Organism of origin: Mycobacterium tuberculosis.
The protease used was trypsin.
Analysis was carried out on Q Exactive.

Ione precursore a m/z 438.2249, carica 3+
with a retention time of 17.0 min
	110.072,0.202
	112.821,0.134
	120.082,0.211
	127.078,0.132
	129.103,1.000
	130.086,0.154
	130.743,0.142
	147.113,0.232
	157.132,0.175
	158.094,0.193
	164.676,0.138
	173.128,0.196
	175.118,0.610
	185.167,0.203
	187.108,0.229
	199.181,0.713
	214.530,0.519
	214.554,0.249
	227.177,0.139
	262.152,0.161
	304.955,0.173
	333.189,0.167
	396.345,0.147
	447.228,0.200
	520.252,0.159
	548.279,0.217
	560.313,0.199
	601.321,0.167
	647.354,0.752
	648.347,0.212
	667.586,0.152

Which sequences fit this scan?
GGVHVTDVTNASR
P(correct): 99%

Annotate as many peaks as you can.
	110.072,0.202 imm(H)
	112.821,0.134 ?
	120.082,0.211 ?
	127.078,0.132 ?
	129.103,1.000 ?
	130.086,0.154 ?
	130.743,0.142 ?
	147.113,0.232 ?
	157.132,0.175 ?
	158.094,0.193 y1-NH3
	164.676,0.138 ?
	173.128,0.196 ?
	175.118,0.610 y1
	185.167,0.203 ?
	187.108,0.229 ?
	199.181,0.713 ?
	214.530,0.519 ?
	214.554,0.249 ?
	227.177,0.139 ?
	262.152,0.161 y2
	304.955,0.173 ?
	333.189,0.167 y3
	396.345,0.147 ?
	447.228,0.200 y4
	520.252,0.159 ?
	548.279,0.217 y5
	560.313,0.199 ?
	601.321,0.167 ?
	647.354,0.752 y6
	648.347,0.212 ?
	667.586,0.152 ?

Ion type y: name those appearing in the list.
y1, y2, y3, y4, y5 and y6.